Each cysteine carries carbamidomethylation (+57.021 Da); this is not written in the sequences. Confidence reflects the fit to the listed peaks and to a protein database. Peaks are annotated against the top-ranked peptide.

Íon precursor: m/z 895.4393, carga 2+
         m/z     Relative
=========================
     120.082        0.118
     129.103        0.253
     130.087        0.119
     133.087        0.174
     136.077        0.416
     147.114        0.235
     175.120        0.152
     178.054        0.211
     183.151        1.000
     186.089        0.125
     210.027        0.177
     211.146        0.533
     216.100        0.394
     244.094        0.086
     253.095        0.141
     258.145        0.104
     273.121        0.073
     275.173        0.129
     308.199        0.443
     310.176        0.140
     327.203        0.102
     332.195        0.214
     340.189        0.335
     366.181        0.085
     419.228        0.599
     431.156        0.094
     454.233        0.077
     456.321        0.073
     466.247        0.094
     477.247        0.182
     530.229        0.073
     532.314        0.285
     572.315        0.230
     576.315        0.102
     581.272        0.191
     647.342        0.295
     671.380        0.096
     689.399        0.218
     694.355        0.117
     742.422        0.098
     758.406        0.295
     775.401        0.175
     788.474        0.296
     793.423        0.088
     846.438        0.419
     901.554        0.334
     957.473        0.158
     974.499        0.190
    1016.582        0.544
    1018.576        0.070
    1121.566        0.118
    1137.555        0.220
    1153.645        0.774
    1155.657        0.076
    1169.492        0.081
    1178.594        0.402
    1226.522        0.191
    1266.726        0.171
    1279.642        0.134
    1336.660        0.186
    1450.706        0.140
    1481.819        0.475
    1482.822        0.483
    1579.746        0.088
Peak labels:
147.11,y1 +K
275.17,y2 +Q
332.20,y3 +G
419.23,y4 +S
532.31,y5 +I
647.34,y6 +D
775.40,y7 +Q
846.44,y8 +A
974.50,y9 +Q
1121.57,y10 +F
1178.59,y11 +G
1279.64,y12 +T
1336.66,y13 +G
1450.71,y14 +N
1579.75,y15 +E
211.15,b2 +PL
340.19,b3 +E
454.23,b4 +N
129.10,y1-H2O
130.09,y1-NH3
258.15,y2-NH3
957.47,y9-NH3
183.15,a2
186.09,int(GQ)
216.10,int(GTG)
244.09,int(EN)
273.12,int(NGT)
120.08,immonium F
Putative peptide: PLENGTGFQAQDISGQK
Probability: 99%
Competing matches: nothing close
PTMs: none; Error: -0.1 ppm; Matched intensity: 48%; Cleavages seen: 15 of 16; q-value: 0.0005; Source protein: E3 SUMO-protein ligase RanBP2 (RANBP2, P49792); Protein positions: 1915-1931

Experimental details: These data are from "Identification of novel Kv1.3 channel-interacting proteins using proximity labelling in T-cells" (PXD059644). Biological source: Homo sapiens. Conditions of this sample: strain: Jurkat clone E6-1; material: cells; medium: RPMI-1640 with 10% FBS. The enzyme used for digestion was trypsin. The peptides were measured on Q Exactive. Note that fragments of known charge are reported as if singly charged.